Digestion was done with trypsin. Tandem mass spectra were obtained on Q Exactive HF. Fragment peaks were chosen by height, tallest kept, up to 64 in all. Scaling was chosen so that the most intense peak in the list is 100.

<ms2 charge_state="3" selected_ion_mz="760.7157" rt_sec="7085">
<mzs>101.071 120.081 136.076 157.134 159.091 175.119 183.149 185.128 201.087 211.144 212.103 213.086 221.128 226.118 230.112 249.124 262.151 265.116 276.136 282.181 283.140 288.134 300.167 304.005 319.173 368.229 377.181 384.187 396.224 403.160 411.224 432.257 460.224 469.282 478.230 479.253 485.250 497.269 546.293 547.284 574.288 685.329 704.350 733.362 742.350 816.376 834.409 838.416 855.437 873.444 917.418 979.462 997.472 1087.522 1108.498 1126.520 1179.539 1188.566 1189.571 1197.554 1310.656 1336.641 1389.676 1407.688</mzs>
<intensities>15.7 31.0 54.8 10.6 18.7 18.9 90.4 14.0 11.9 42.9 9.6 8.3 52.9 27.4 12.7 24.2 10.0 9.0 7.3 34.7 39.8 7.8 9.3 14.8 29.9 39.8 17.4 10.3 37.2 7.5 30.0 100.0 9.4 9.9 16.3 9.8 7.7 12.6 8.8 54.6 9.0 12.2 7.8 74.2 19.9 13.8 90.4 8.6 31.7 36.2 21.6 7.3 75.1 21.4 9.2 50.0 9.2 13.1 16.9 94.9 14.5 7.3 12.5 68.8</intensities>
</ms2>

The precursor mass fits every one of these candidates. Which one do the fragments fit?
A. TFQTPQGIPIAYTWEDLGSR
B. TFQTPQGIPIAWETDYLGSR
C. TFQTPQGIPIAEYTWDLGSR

Selected: C, TFQTPQGIPIAEYTWDLGSR. b and y ions matched in the spectrum: 14 for A, 13 for B and 16 for C.

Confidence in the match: 99%
Ions assigned: 432.257 = y4, 1197.554 = y10, 183.149 = int IP-CO, 834.409 = y7, 997.472 = y8, 733.362 = y6, 1407.688 = y12, 136.076 = Y immonium, 547.284 = y5, 221.128 = a2, 1126.520 = y9, 211.144 = int IP, 283.140 = int PQG, 396.224 = int PQGI, 873.444 = b8, 282.181 = int PIA, 855.437 = b8-H2O, 120.081 = F immonium, 411.224 = int PIAE, 319.173 = y3, 226.118 = int PQ, 249.124 = b2, 742.350 = b7-H2O, 175.119 = y1, 159.091 = W immonium, 377.181 = b3, 478.230 = b4, 101.071 = Q immonium, 185.128 = int IA, 230.112 = int QT, 1389.676 = y12-H2O, 685.329 = b6-H2O, 201.087 = int AE, 157.134 = int IA-CO, 384.187 = int TPQG, 262.151 = y2, 212.103 = int QT-H2O, 460.224 = b4-H2O, 1179.539 = y10-H2O, 1108.498 = y9-H2O, 574.288 = int PIAEY, 288.134 = int TW, 704.350 = y12++, 403.160 = int TWD, 276.136 = int FQ, 979.462 = y8-H2O